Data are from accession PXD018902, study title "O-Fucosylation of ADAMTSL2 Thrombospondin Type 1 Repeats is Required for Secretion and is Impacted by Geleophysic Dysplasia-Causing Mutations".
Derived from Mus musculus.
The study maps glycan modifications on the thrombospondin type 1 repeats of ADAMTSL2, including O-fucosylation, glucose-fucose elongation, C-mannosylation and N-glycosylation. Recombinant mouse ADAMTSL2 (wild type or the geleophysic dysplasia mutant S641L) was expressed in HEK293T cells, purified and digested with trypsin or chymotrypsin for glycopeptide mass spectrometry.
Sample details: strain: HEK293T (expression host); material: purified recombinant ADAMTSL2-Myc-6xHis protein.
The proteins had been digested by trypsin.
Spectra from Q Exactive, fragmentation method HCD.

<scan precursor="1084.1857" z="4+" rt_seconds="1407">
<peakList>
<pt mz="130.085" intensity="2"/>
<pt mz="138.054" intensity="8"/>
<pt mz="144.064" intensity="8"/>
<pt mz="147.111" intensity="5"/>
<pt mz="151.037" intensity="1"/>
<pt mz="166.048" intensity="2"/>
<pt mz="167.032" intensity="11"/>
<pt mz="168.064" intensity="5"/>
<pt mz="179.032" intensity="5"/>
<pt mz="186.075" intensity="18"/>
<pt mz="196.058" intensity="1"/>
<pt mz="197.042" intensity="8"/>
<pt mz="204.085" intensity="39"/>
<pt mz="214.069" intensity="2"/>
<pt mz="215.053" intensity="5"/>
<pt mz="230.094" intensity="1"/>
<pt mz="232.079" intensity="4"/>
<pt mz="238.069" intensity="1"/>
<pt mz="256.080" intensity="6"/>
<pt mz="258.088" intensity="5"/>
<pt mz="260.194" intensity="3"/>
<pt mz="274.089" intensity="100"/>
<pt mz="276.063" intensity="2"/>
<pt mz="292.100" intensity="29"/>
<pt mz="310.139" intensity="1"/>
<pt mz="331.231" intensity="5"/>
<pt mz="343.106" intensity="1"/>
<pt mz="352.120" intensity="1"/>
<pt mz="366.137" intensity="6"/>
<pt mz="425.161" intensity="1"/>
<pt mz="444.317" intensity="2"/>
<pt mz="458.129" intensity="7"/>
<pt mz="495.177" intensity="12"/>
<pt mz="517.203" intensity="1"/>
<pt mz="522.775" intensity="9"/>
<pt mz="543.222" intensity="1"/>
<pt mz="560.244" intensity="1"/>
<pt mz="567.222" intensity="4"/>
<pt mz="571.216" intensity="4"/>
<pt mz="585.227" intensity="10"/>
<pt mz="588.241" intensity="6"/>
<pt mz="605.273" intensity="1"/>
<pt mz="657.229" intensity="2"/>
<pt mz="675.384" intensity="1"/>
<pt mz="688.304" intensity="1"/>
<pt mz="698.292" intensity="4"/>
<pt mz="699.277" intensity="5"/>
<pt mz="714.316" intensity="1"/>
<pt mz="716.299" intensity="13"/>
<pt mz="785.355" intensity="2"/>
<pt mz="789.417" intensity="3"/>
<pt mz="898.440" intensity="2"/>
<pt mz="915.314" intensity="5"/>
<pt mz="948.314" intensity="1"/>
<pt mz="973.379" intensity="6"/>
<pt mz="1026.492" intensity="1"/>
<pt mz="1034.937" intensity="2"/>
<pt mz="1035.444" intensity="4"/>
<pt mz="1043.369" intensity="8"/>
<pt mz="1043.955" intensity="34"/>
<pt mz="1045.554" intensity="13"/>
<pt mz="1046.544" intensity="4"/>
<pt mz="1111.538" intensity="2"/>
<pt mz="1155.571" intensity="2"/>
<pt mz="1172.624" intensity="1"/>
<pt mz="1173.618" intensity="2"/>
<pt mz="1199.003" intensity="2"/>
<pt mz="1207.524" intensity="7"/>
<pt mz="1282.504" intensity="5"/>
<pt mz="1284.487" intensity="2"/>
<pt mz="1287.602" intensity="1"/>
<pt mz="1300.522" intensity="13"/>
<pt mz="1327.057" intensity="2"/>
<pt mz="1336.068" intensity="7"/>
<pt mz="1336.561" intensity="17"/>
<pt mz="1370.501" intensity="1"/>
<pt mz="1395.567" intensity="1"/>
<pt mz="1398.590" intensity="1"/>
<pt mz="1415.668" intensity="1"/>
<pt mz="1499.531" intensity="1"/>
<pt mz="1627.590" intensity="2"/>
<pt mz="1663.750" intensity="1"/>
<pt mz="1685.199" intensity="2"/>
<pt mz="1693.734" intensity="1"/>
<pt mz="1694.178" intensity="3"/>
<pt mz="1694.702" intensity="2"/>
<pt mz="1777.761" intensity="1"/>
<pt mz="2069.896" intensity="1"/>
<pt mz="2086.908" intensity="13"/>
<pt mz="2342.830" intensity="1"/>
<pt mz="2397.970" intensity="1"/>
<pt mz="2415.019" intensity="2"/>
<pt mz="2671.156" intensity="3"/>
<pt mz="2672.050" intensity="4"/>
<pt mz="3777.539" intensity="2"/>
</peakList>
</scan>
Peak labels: 130.085 y1-NH3 | 138.054 HexNAc fragment oxonium | 144.064 HexNAc fragment oxonium | 147.111 y1 | 168.064 HexNAc-2H2O oxonium | 186.075 HexNAc-H2O oxonium | 204.085 HexNAc oxonium | 230.094 internal PC[Carbamidomethyl]-CO | 258.088 internal PC[Carbamidomethyl] | 260.194 y2 | 274.089 NeuAc-H2O oxonium | 276.063 internal C[Carbamidomethyl]D | 292.100 NeuAc oxonium | 310.139 internal PPD | 331.231 y3 | 343.106 b3-NH3 | 366.137 HexHexNAc oxonium | 425.161 internal PPDD | 444.317 y4 | 458.129 b4-NH3 | 517.203 internal C[Carbamidomethyl]DLQ | 522.775 y10++ | 560.244 a5 | 571.216 b5-NH3 | 585.227 internal PC[Carbamidomethyl]PTE | 588.241 b5 | 657.229 HexHexNAcNeuAc oxonium | 675.384 y6 | 688.304 a6 | 698.292 b6-H2O | 699.277 b6-NH3 | 716.299 b6 | 789.417 y7 | 973.379 b8 | 1034.937 y19-H2O++ | 1035.444 y19-NH3++ | 1043.955 y19++ | 1155.571 y11-NH3 | 1199.003 y22-NH3++ | 1207.524 y22++ | 1282.504 b11-H2O | 1300.522 b11 | 1327.057 y24-H2O++ | 1336.068 y24++ | 1336.561 y24++ M+1 | 1415.668 y13 | 1693.734 Y0++ | 1777.761 y16 | 2069.896 y19-NH3 | 2086.908 y19 | 2671.156 y24
Best match: QAC[Carbamidomethyl]DLQPC[Carbamidomethyl]PTEPPDDSC[Carbamidomethyl]QDQPGTNC[Carbamidomethyl]ALAIK, carrying O-linked sugar of composition HexNAc1Hex1NeuAc2 (+947.323 Da) at an undetermined site [90%]